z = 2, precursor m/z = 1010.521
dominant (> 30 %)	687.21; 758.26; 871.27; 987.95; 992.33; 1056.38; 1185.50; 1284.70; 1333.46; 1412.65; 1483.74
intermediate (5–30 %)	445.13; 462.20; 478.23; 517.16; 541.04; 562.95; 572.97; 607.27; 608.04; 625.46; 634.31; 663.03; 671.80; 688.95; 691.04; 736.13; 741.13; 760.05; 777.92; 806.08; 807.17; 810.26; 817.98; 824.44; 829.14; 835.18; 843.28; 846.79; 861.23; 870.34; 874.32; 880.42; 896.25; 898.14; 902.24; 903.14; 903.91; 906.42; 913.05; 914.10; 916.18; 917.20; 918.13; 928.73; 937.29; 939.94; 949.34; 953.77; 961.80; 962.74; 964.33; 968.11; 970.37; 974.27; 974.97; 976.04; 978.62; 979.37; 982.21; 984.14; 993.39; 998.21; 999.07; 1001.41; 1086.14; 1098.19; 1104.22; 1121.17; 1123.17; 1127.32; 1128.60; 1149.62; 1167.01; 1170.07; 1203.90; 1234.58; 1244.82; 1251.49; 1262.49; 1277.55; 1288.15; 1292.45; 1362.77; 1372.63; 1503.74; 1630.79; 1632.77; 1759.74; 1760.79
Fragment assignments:
517.16,y4
608.04,b5
687.21,y6
736.13,b6
758.26,y7
835.18,b7
871.27,y8
880.42,y16^2+
964.33,b8
1001.41,parent-18^2+
1056.38,y10
1185.50,y11
1262.49,b11
1284.70,y12
1333.46,b12
1372.63,b13-18
1412.65,y13
1483.74,y14
1503.74,b14
1630.79,y15
1632.77,b15
1759.74,y16
Rank 1: YPEFAQVEGQLAGIEQLK
Estimated confidence: firm
PTMs: none
Calculated monoisotopic mass: 2019.0313 Da
Matched intensity: 43%
Cleavages seen: 12 of 17
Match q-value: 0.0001
Order taken from the database: Y1-P2, G9-Q10, G13-I14, Q16-K18

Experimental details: The protein sample was treated with trypsin for digestion. Mass spectrometer: Orbitrap Fusion Lumos. Fragmentation method: CID. Fragment masses are of low resolution, good to about 0.5 m/z.